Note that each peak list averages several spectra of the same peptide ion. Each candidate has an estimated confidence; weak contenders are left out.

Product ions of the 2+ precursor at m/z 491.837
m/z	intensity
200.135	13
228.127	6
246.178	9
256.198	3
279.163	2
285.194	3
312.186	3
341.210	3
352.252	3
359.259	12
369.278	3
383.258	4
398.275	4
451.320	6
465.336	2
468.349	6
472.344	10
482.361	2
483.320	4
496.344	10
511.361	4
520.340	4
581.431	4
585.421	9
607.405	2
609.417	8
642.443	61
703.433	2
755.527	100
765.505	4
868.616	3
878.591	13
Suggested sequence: NIIGLLLVK
Confidence: 0.99
Mods: none
Molecular formula: C47H87N11O11
Theoretical neutral mass: 981.6587 Da
Share of listed intensity explained: 71%
Cleavages seen: 7 of 8
Residues whose order the peaks leave open: V8-K9
Matched peaks: 246.18 (y2), 359.26 (y3), 472.34 (y4), 585.42 (y5), 642.44 (y6), 755.53 (y7), 868.62 (y8), 228.13 (b2), 341.21 (b3), 200.14 (a2), 483.32 (prec-NH3++)

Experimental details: Origin (species): Zea mays. The peptide ions were fragmented by CID.